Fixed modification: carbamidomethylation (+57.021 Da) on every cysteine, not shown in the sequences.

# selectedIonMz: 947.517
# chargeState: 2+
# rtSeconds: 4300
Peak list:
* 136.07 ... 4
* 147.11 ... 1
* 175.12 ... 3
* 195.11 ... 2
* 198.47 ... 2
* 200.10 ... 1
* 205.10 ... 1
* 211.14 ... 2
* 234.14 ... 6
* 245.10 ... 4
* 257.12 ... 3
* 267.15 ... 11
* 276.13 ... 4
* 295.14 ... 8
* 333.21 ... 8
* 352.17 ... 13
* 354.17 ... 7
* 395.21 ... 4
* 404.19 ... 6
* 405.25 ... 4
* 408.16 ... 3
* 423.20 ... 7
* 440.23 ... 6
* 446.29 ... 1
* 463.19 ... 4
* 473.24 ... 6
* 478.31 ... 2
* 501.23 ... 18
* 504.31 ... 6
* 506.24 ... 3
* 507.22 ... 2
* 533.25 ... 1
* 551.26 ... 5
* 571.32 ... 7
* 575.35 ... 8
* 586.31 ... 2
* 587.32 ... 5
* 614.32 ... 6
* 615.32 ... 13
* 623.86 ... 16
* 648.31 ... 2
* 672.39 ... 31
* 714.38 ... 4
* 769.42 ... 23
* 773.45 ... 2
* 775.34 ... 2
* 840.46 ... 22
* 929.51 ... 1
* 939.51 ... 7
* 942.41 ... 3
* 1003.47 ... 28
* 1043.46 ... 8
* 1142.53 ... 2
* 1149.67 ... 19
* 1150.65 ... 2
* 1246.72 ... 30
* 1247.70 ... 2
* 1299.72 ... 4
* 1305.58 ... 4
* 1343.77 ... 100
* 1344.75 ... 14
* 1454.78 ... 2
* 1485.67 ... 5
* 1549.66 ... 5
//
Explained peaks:
y1 +R 175.12
y5 571.32
y7 +PT 769.42
y8 +A 840.46
y9 +V 939.51
y11 +PL 1149.67
y12 +P 1246.72
y12^2 623.86
y13 +P 1343.77
y13^2 672.39
b2 +FF 295.14
b3 +G 352.17
b4 +A 423.20
b5 +Q 551.26
b6 +P 648.31
y14-NH3 1454.78
b5-H2O 533.25
a2 267.15
a4 395.21
internal PP 195.11
internal AQ 200.10
internal FG 205.10
internal PL 211.14
internal GAQ 257.12
internal FGA 276.13
internal FGAQ 404.19
internal PPPL 405.25
internal PPLVA 478.31
internal PPPLV 504.31
Peptide: FFGAQPPPLVAPTPPTTR - 99%
Modified residues: none
Theoretical neutral mass: 1893.0149 Da
Backbone bonds with an ion: 11 of 17
Neutral mass: 1893.019 Da
Residues the ladder does not order: P8-L9, P12-T13, P14-T17

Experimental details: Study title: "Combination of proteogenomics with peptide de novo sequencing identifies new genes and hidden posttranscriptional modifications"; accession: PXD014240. Sampled organism(s): Sordaria macrospora. Conditions of this sample: strain: R19027 (wild type); genotype: wild type; genome: PRJNA391581; material: mycelium; time: 7 days; medium: BMM liquid medium; method: trypsin digestion, pH 8. Proteolytic enzyme: trypsin.